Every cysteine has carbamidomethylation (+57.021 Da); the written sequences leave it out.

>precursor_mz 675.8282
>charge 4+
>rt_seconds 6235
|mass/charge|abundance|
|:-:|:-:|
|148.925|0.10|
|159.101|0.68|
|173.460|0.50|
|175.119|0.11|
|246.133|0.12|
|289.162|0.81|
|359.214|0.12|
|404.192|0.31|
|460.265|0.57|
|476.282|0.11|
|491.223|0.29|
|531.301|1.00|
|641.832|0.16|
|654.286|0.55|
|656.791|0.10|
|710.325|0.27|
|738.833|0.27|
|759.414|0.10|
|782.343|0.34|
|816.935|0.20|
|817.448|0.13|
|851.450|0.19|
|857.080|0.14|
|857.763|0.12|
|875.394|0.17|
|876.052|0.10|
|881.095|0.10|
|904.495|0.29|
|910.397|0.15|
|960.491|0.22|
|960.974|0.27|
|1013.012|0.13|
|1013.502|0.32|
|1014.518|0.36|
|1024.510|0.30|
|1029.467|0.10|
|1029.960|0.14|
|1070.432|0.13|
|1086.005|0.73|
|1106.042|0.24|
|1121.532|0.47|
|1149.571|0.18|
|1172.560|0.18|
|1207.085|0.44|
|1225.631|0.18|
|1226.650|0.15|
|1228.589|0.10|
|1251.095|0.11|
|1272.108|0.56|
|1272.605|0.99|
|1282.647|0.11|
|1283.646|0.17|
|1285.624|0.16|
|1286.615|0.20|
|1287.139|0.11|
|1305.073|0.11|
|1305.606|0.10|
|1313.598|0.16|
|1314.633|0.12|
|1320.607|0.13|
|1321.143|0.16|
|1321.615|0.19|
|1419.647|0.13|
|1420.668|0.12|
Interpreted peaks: 175.12 (y1 +R) | 476.28 (y4 +TLS) | 159.10 (z1 +R) | 246.13 (z2 +S) | 359.21 (z3 +L) | 460.27 (z4 +T) | 531.30 (z5 +A) | 904.50 (z8 +YPI) | 1225.63 (z11 +AYS) | 1282.65 (z12 +G) | 641.83 (z12++) | 960.49 (z17++) | 1024.51 (z18++ +Q) | 1106.04 (z19++ +Y) | 1149.57 (z20++ +S) | 1207.09 (z21++ +D) | 857.08 (z22+++ +R) | 289.16 (c2 +DR) | 404.19 (c3 +D) | 491.22 (c4 +S) | 654.29 (c5 +Y) | 782.34 (c6 +Q) | 910.40 (c7 +Q) | 1070.43 (c8 +C) | 1419.65 (c11 +HIV) | 710.33 (c11++) | 738.83 (c12++ +G) | 1029.47 (c17++) | 1086.01 (c18++ +I) | 1121.53 (c19++ +A) | 1228.59 (c21++ +TL) | 1272.11 (c22++ +S) | 1226.65 (z11+H) | 1029.96 (c17++ 13C) | 1272.61 (c22++ 13C)
Candidate peptides:
#1 DRDSYQQCHIVGAYSYPIATLSR (secure)
Modified residues: only the fixed ones | Chemical formula: C117H178N34O38S | Calculated monoisotopic mass: 2699.2762 Da | Error: +2.8 ppm | Share of listed intensity explained: 70% | Backbone bonds with an ion: 17 of 22 | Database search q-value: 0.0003 | Protein's organism: Mus musculus | Observed mass: 2699.284 Da

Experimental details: The analysed material came from Mus musculus. Recorded for this sample: run type: fraction series; strain: C57BL/6; material: cerebellum; extract: synaptosome fraction; treatment: DSSO cross-linking; fraction: SCX fraction 18. Cleaved with trypsin. Spectra were recorded on LTQ Orbitrap Elite using ETD fragmentation.